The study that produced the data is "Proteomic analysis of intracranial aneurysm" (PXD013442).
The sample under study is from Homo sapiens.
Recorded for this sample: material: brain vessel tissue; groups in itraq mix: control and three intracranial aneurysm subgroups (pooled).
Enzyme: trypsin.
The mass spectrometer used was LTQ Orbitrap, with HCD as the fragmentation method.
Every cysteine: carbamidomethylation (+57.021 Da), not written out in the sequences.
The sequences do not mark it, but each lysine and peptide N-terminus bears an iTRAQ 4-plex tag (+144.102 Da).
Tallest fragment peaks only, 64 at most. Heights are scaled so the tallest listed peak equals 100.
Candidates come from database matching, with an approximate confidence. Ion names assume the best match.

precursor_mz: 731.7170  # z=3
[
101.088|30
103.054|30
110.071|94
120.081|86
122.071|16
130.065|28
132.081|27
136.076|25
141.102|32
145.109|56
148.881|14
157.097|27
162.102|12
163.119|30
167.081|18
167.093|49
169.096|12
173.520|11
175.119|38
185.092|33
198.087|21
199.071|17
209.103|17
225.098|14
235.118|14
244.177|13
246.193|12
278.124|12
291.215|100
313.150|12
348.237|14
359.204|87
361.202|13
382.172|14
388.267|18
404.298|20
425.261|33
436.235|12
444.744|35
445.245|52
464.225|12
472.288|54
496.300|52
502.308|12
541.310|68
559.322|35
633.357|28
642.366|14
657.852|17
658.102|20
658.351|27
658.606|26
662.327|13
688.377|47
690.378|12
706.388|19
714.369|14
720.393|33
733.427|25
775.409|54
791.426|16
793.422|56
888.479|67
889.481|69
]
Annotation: [(110.071, "H immonium"), (359.204, "b2"), (120.081, "F immonium"), (889.481, "y8 isotope"), (541.310, "b4-18"), (888.479, "y8"), (145.109, "cleaved tag"), (793.422, "b6"), (775.409, "b6-18"), (472.288, "b3"), (496.300, "y4"), (688.377, "b5-18"), (175.119, "y1"), (559.322, "b4"), (444.744, "y8(2+)"), (185.092, "internal SP"), (720.393, "y6"), (425.261, "y3"), (141.102, "internal PA-28"), (633.357, "y5"), (157.097, "internal SP-28"), (706.388, "b5"), (167.081, "internal SP-18"), (209.103, "internal HA"), (791.426, "y7"), (225.098, "internal SH"), (244.177, "b1"), (464.225, "internal PASHA"), (169.096, "internal PA"), (313.150, "internal PSQ")]
Ranking:
1. VDLSFSPSQSLPASHAHLR: 99%
Calculated mass: 2192.1460 Da | Backbone bonds with an ion: 13 of 18 | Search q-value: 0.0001 | Observed mass: 2192.129 Da | Stretches of unproven order: P7-L11, H17-L18